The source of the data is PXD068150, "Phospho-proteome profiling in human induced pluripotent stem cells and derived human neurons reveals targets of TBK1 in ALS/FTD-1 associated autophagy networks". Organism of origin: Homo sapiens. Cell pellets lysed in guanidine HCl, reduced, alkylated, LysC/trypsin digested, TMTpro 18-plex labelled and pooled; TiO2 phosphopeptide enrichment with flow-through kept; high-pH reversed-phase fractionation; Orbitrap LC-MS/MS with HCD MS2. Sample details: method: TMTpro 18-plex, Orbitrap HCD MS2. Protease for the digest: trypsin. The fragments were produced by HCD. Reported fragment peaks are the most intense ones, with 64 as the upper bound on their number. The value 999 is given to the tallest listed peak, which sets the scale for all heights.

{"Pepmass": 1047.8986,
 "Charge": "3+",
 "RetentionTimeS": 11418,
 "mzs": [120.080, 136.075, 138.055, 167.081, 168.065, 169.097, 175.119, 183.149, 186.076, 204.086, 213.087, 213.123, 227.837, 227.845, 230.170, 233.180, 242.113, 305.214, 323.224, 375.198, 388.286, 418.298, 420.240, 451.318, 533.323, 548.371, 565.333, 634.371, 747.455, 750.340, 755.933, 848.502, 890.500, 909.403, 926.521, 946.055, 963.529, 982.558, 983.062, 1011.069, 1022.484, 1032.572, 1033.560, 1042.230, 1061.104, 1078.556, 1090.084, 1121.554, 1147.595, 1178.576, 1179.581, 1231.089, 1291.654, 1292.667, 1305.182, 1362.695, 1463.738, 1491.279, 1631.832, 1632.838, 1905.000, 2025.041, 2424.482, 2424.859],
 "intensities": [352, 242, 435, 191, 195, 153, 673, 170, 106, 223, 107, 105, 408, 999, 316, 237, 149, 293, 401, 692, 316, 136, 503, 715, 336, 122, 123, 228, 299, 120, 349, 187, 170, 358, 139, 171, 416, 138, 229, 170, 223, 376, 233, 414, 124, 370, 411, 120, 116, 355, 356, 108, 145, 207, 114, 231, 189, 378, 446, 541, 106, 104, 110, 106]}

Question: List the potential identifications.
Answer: (+304.21)-DITLTN(+0.98)DK(+304.21)PATAIGVIGNFTDAER (99%)

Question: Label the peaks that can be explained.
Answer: 175.119 = y1; 375.198 = y3; 909.403 = y8; 1022.484 = y9; 1121.554 = y10; 1178.576 = y11; 1291.654 = y12; 1362.695 = y13; 1463.738 = y14; 1631.832 = y16; 1032.572 = y17^2; 1090.084 = y18^2; 1147.595 = y19^2; 1305.182 = y22^2; 420.240 = b1; 533.323 = b2; 634.371 = b3; 747.455 = b4; 848.502 = b5; 963.529 = b6; 1078.556 = b7; 755.933 = b8^2; 890.500 = b11^2; 982.558 = b13^2; 1011.069 = b14^2; 1042.230 = parent-NH3^3; 169.097 = internal-PA; 120.080 = immonium F; 305.214 = cleaved tag; 983.062 = b13^2+i; 1179.581 = y11+i; 1292.667 = y12+i; 1632.838 = y16+i

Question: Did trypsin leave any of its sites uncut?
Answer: Missed cleavages: none.

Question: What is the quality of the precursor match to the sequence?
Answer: Theoretical m/z = 1047.9023, thus error = -3.5 ppm.

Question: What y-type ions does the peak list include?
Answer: y1, y3, y8, y9, y10, y11, y12, y13, y14, y16, y17, y18, y19 and y22.

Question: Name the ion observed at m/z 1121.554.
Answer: The ion y10 accounts for m/z 1121.554: the last 10 residues (VIGNFTDAER), charge 1+.